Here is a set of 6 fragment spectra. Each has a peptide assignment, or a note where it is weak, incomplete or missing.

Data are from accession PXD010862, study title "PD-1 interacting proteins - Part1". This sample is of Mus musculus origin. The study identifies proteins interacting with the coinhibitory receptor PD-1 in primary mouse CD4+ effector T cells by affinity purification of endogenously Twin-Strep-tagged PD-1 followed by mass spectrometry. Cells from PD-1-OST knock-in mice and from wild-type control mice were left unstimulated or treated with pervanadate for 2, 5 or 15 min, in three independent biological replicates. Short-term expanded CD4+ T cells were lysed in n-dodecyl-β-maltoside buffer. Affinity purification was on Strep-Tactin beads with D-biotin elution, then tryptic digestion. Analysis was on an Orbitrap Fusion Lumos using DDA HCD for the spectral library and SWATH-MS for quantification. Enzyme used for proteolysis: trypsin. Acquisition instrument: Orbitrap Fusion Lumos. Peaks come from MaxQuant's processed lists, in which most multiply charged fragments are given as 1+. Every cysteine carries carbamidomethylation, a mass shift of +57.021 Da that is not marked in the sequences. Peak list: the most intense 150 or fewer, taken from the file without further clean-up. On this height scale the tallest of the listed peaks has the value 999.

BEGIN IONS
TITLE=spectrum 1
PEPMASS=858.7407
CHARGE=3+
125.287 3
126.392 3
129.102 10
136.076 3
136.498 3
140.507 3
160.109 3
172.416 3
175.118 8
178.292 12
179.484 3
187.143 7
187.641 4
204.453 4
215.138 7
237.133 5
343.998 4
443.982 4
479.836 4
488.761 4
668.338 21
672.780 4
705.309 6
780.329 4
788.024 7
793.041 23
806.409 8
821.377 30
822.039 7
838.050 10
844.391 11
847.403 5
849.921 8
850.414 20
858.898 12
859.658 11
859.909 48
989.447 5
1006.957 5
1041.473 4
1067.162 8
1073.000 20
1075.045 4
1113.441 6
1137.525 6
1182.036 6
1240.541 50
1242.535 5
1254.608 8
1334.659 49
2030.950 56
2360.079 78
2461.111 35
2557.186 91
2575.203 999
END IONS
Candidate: ITSENPDEGFKPSSGTVQELNFR + a sodium ion in place of a proton (+21.982 Da) (site open)
Confidence in the match: tentative
Peak labels: 2360.079 (y21); 1240.541 (b11); 1334.659 (y12); 2461.111 (y22); 175.118 (y1); 806.409 (y6); 187.143 (a2); 215.138 (b2)

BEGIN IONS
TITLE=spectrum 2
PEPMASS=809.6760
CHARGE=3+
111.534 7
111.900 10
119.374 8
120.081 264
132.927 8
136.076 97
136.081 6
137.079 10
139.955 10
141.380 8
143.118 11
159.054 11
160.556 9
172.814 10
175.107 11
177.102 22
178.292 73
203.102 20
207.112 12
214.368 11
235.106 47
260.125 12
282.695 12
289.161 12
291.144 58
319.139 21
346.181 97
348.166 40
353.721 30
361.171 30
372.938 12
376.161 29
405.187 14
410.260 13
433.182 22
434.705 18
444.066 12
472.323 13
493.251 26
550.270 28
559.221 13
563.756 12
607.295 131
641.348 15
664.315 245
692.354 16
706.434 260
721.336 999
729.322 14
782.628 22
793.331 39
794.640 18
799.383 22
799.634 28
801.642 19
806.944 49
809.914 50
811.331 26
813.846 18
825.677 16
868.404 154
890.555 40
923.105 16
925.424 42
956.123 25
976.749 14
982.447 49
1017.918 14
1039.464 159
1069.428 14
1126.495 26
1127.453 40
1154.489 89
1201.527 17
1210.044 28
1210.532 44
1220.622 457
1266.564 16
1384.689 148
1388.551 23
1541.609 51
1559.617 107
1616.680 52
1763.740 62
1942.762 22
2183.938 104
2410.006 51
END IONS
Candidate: GGGFGGGSSFGGGSGFS(fo)GGGFGGGGFGGGR
Confidence in the match: fair
Competing matches: GGGFGGGSSFGGGS(fo)GFSGGGFGGGGFGGGR (speculative)
The fragments leave the site open.
Peak labels for the leading candidate: 721.336 (y9); 120.081 (Imm-F); 664.315 (y8); 1039.464 (y13); 868.404 (y10); 607.295 (y7); 1559.617 (b20); 346.181 (y4); 1154.489 (y14); 1763.740 (y21); 291.144 (a4); 1616.680 (y20); 1541.609 (b20-H2O); 982.447 (y12); 235.106 (int(SF)); 925.424 (y11); 348.166 (a5); 793.331 (b10-H2O); 361.171 (y9(2+)); 376.161 (b5); 550.270 (y6); 493.251 (y5); 811.331 (b10); 1388.551 (b17); 433.182 (b6); 319.139 (b4); 434.705 (y10(2+)); 405.187 (a6); 1069.428 (b14); 1017.918 (y25-NH3(2+)); 559.221 (b8-H2O); 207.112 (int(SF-CO)); 289.161 (y3)

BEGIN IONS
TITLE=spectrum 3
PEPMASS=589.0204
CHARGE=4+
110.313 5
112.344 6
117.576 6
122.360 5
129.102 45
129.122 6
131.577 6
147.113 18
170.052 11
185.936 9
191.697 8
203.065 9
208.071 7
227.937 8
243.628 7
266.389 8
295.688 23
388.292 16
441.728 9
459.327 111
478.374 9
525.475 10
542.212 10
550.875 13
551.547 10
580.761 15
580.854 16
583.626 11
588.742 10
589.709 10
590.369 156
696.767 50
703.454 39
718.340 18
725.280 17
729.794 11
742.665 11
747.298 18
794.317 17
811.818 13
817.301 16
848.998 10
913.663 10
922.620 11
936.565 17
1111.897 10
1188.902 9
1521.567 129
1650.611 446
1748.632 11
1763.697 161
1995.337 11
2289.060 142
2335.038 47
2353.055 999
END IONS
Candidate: SDLEM(ox)QYETLQEELMALKK and a calcium ion in place of two protons (+37.947 Da), position not fixed by the fragments
Confidence in the match: tentative
Peak labels: 2353.055 (p); 1650.611 (b13); 1763.697 (b14); 1521.567 (b12); 459.327 (y4); 129.102 (y1-H2O); 703.454 (y6); 295.688 (y5(2+)); 147.113 (y1); 388.292 (y3); 203.065 (b2)

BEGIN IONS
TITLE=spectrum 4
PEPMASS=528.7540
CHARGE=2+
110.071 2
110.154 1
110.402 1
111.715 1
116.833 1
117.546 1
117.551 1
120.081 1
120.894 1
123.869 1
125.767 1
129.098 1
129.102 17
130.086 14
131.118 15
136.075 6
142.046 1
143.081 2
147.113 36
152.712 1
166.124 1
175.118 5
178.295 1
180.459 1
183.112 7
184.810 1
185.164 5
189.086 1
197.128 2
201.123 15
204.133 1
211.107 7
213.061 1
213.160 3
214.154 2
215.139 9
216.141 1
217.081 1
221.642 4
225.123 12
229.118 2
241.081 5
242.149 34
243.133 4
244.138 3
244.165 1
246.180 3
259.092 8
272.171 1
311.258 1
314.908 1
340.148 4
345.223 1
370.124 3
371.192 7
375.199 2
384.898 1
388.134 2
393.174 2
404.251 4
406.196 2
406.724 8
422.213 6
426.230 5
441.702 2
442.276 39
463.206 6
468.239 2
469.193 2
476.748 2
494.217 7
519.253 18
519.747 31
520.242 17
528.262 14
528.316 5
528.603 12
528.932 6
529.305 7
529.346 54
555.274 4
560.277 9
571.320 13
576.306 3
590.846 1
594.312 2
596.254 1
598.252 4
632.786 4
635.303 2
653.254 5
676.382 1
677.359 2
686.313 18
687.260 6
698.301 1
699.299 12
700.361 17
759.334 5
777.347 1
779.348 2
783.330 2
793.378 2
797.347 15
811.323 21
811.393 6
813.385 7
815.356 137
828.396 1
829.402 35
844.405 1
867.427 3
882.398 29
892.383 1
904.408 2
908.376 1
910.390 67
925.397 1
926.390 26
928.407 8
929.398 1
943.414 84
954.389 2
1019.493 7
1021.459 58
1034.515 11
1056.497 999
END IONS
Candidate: LQEMESAVK with a sodium ion in place of a proton (+21.982 Da); the site is not settled
Confidence in the match: good
Peak labels: 1056.497 (p); 815.356 (y7); 943.414 (y8); 910.390 (b8); 147.113 (y1); 242.149 (b2); 519.747 (p-H2O(2+)); 882.398 (a8); 926.390 (y8-NH3); 811.323 (b7); 686.313 (y6); 520.242 (p-NH3(2+)); 129.102 (y1-H2O); 797.347 (y7-H2O); 130.086 (y1-NH3); 225.123 (b2-NH3); 371.192 (b3); 463.206 (y8-H2O(2+)); 653.254 (b5); 404.251 (y4); 555.274 (y5); 246.180 (y2); 214.154 (a2); 783.330 (a7); 925.397 (y8-H2O); 892.383 (b8-H2O)

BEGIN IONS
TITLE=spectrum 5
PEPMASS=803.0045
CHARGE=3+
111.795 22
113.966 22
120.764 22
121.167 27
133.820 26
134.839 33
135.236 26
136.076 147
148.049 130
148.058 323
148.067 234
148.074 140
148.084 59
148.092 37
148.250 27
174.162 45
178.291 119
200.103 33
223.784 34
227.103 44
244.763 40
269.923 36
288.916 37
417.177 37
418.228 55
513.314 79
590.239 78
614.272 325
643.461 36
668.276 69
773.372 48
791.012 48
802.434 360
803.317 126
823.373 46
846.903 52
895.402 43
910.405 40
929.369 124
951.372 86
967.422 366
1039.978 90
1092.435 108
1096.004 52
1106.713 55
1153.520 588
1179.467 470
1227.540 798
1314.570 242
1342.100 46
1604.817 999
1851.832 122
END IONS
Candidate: not identified

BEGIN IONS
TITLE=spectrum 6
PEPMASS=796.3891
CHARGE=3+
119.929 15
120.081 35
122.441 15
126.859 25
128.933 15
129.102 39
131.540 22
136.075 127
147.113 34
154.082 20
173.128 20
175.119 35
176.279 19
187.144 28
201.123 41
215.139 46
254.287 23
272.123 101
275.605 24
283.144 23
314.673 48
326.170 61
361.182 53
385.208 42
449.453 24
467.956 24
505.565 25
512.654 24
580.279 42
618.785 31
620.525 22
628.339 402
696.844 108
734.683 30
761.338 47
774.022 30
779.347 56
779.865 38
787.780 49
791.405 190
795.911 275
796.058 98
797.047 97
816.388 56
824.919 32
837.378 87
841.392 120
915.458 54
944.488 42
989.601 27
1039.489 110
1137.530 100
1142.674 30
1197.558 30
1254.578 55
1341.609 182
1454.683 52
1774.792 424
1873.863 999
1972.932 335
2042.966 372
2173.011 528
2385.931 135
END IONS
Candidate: unknown